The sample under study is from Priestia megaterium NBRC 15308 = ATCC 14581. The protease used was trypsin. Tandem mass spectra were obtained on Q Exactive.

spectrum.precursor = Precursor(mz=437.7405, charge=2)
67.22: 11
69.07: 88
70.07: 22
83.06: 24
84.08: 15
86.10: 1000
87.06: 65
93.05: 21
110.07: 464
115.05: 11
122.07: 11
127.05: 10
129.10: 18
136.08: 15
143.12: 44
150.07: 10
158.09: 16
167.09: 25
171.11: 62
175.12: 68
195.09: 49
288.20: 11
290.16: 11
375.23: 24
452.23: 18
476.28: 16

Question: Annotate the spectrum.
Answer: y1 = 175.12, y2 = 288.20, y3 = 375.23, y4 = 476.28, b2 = 171.11, y1-17 = 158.09, a2 = 143.12, immonium L/I = 86.10, immonium N = 87.06

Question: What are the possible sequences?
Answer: IGNNTSIR
Conf.: high, 99%

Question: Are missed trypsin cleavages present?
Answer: It has none.

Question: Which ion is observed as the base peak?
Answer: m/z 86.10 = immonium L/I; the immonium ion of leucine or isoleucine.

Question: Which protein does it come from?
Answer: Bifunctional protein GlmU (glmU, A0A0B6AYL8), residues 304 to 311.